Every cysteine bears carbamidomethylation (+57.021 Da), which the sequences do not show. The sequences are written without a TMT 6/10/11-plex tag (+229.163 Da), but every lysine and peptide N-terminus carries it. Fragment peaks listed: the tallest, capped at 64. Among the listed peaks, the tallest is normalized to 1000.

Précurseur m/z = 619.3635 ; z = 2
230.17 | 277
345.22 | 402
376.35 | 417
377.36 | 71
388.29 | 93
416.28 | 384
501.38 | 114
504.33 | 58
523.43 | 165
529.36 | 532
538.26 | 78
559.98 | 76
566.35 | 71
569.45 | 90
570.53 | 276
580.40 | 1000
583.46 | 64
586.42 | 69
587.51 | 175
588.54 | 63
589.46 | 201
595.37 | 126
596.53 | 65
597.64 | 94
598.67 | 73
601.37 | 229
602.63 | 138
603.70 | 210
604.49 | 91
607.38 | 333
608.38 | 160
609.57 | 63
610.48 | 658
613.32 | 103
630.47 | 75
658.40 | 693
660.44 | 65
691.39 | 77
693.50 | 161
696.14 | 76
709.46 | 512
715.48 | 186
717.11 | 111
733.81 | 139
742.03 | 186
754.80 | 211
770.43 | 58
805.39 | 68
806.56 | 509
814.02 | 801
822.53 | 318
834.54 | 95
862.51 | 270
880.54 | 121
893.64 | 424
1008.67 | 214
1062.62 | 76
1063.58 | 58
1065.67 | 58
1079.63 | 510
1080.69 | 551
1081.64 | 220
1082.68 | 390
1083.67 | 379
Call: DALQ[+0.9840]GFK
Confidence: 0.99
Elemental formula: C51[13C]8H94N10[15N]2O16 | Mass error: +0.4 ppm | Backbone bonds with an ion: 6 of 6 | Measured neutral mass: 1236.712 Da
Matched peaks: 345.22 -> b1, 376.35 -> y1, 377.36 -> y1 M+1, 388.29 -> a2, 416.28 -> b2, 501.38 -> a3, 523.43 -> y2, 529.36 -> b3, 580.40 -> y3, 610.48 -> precursor-H2O 2+, 630.47 -> a4, 658.40 -> b4, 691.39 -> y4-H2O, 709.46 -> y4, 715.48 -> b5, 822.53 -> y5, 834.54 -> a6, 862.51 -> b6, 893.64 -> y6

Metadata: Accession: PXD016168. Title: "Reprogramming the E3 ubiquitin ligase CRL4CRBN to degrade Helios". Sample origin: Homo sapiens. Experimental condition: run type: fraction series; strain: Jurkat; material: cells; health: T-cell acute lymphoblastic leukemia cell line; time: 4 hours; tmt channels: vehicle (DMSO) x3, ALV1 1 µM, ALV2 1 µM; fraction: 17. Proteolysis was carried out with trypsin. Instrument used: Orbitrap Fusion Lumos. Fragmentation used: CID. Expect fragment mass errors of up to 0.5 m/z.